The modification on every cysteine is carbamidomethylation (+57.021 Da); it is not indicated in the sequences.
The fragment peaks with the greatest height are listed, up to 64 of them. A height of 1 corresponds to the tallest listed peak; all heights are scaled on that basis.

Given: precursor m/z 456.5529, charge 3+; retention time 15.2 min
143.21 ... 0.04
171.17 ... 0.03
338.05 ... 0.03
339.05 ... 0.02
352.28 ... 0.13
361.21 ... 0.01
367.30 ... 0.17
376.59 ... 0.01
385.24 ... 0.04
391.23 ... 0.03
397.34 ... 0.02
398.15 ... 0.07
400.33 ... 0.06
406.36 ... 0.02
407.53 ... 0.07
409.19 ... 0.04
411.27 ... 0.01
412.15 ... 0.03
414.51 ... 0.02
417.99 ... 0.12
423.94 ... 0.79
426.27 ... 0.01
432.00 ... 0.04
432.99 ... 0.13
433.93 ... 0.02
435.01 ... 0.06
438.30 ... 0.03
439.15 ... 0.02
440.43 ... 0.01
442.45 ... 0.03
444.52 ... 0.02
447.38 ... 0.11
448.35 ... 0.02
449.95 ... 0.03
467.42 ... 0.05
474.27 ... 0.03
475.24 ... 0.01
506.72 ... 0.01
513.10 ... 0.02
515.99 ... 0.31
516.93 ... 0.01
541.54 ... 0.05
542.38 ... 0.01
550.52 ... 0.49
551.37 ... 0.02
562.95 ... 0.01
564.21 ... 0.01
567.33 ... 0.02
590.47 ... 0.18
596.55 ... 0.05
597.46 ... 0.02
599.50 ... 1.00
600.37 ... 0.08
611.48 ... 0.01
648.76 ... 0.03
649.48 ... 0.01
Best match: AVS[+79.9663]PTETKPTEK
Estimated confidence: good
Modifications: phosphorylation on S3; Calculated monoisotopic mass: 1366.6381 Da; Backbone bonds with an ion: 6 of 11; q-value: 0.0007; Source protein: Titin (Ttn, A2ASS6); Location: 34486-34497; Taxon: Mus musculus; Order not fixed by the main ion series: T5-E6, T7-K8, P9-K12
Peak labels:
mz,ion
599.50,y10 2+
423.94,prec-H3PO4 3+
550.52,y10-H3PO4 2+
515.99,y9 2+
590.47,y10-H2O 2+
367.30,y10-H3PO4 3+
352.28,y6 2+
432.99,y11 3+
447.38,b9-H3PO4 2+
467.42,y8 2+
143.21,a2
338.05,b3
474.27,y4
438.30,b5-H3PO4
171.17,b2
648.76,y11 2+
567.33,b6-H3PO4
475.24,y4 M+1

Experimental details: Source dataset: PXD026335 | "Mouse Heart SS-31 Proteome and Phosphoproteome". The sample analysed here came from Mus musculus. The study asks how aging changes the heart proteome and phosphoproteome in mice, and whether the mitochondria-targeted peptide elamipretide (SS-31) reverses these changes. Hearts from young mice, old mice, and old mice treated with elamipretide for 8 weeks were analysed by label-free shotgun proteomics. Peptides were produced with trypsin as the protease. Fragmentation | CID. The fragment scans are low resolution (about ±0.5 m/z).